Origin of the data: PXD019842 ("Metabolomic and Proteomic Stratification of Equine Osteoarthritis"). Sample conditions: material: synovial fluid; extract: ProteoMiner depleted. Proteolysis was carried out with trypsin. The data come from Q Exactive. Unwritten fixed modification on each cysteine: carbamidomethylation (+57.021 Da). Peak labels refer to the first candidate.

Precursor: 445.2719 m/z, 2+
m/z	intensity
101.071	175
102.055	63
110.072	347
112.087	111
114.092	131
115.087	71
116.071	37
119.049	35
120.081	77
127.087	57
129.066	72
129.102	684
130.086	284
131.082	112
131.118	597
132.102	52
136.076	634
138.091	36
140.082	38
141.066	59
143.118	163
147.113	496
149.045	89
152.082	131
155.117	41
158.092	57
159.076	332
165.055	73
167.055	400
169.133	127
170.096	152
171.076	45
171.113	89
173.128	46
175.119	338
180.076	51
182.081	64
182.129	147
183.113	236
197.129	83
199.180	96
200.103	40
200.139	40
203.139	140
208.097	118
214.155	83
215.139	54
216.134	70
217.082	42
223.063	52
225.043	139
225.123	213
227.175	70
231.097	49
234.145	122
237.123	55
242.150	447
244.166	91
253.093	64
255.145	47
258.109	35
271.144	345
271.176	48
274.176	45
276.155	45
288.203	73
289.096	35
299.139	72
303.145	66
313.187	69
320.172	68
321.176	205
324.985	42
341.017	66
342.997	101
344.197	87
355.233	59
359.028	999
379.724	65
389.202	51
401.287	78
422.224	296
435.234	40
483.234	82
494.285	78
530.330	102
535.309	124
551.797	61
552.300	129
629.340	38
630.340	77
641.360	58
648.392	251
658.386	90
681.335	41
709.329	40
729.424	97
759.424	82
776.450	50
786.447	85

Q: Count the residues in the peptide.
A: Its length is 8 residues.

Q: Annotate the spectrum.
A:
ion	m/z
y1 +K	147.113
y2 +S	234.145
y3 +S	321.176
y4 +T	422.224
y5 +I	535.309
y6 +L	648.392
y7 +Q	776.450
b2 +LQ	242.150
b3 +L	355.233
y1-H2O	129.102
y1-NH3	130.086
y2-H2O	216.134
y7-NH3	759.424
y7-H2O²⁺	379.724
b2-NH3	225.123
a2	214.155
internal-ITSS	389.202
imm. Q	101.071

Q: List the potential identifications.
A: LQLITSSK (99%)

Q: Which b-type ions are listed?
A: b2 and b3.

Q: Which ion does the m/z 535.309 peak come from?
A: The annotation at m/z 535.309 is y5, which stands for the last 5 residues (ITSSK), charge 1+.

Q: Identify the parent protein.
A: Multiple inositol polyphosphate phosphatase 1 (MINPP1, A0A9L0TIY7), residues 178 to 185.